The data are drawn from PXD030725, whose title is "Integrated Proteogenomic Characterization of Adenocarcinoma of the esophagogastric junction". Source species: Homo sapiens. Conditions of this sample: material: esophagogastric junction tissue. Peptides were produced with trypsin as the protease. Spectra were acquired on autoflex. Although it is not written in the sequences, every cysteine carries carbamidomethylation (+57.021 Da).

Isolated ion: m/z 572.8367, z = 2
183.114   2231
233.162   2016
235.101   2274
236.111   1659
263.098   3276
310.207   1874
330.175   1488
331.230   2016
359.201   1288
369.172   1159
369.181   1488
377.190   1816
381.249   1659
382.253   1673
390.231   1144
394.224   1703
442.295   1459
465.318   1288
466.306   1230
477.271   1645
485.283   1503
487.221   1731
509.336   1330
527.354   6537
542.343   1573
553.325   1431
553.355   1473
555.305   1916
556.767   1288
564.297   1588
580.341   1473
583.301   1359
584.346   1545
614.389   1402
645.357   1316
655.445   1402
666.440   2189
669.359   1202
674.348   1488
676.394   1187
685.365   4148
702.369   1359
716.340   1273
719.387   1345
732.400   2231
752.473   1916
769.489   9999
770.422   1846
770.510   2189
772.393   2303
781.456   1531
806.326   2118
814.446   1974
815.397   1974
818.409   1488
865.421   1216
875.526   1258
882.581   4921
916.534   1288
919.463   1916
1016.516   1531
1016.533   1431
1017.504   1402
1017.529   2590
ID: DFINKPVLAK
Certainty: 0.99
PTMs: none; Chemical formula: C54H89N13O14; Precursor error: -5.5 ppm; Matched intensity: 27%; Bonds covered: 5 of 9; Protein: Phospholipase D1 (PLD1, Q13393); Protein's organism: Homo sapiens; Observed mass: 1143.659 Da
Labelled peaks: 769.489 (y(7)+) | 527.354 (y(5)+) | 882.581 (y(8)+) | 263.098 (b(2)+) | 331.230 (y(3)+) | 814.446 (b(7)+) | 752.473 (y(7)-NH3+) | 381.249 (internal PVLA) | 655.445 (y(6)+)